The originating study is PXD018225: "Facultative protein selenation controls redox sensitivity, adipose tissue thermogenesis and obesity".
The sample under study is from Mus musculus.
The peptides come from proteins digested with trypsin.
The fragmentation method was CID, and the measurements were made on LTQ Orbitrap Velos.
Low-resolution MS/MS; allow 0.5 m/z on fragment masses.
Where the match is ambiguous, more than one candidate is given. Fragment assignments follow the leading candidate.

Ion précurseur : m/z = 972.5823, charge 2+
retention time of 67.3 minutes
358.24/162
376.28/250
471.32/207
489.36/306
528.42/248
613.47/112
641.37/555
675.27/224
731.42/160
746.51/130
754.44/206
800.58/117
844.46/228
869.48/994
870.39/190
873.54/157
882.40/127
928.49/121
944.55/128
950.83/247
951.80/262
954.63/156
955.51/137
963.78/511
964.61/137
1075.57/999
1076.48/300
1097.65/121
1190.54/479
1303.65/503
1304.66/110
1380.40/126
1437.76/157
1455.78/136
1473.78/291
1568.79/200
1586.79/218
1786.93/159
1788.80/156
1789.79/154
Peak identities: 376.28 -> y1, 489.36 -> y2, 675.27 -> y4, 746.51 -> y5, 1075.57 -> y8, 1190.54 -> y9, 1303.65 -> y10, 1473.78 -> y12, 1586.79 -> y13, 358.24 -> b1, 471.32 -> b2, 528.42 -> b3, 641.37 -> b4, 754.44 -> b5, 869.48 -> b6, 1097.65 -> b8, 1455.78 -> b12, 1568.79 -> b13, 944.55 -> y7-NH3, 1437.76 -> b12-H2O, 613.47 -> a4, 963.78 -> parent-H2O²⁺, 870.39 -> b6 iso1, 1076.48 -> y8 iso1, 1304.66 -> y10 iso1
Top hit: (tmt)-QLGIIDNNTASVLK(tmt)
Reliability: confident
Formula: C80[13C]8H152N20[15N]2O26
Calculated mass: 1943.1457 Da
Precursor mass error: +2.2 ppm
Share of listed intensity explained: 76%
Cleavages seen: 11 of 13
Protein's organism: Mus musculus